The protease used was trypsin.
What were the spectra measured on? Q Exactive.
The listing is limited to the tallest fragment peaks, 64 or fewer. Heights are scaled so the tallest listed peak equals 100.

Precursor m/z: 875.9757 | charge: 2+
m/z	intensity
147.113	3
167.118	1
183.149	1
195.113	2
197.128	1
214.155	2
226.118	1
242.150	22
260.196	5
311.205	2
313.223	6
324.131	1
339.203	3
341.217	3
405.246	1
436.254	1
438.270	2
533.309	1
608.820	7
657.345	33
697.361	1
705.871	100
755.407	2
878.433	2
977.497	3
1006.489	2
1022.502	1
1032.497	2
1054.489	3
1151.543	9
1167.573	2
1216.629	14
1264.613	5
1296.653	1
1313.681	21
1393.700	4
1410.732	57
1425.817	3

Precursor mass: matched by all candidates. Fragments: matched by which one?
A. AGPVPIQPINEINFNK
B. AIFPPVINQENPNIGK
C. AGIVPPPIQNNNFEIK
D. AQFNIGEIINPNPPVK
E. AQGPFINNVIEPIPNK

Answer: C

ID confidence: 0.99
Peak assignments: 147.113 is y1, 167.118 is internal-PP-CO, 195.113 is internal-PP, 197.128 is internal-VP, 214.155 is a3, 242.150 is b3, 260.196 is y2, 313.223 is a4, 339.203 is internal-PIQ, 341.217 is b4, 405.246 is internal-PPPI, 436.254 is internal-PPIQ, 438.270 is b5, 533.309 is internal-PPPIQ, 608.820 is y10++, 657.345 is y11++, 697.361 is y12-NH3++, 705.871 is y12++, 755.407 is y13++, 878.433 is y7, 1006.489 is y8, 1216.629 is y10, 1296.653 is y11-NH3, 1313.681 is y11, 1393.700 is y12-NH3, 1410.732 is y12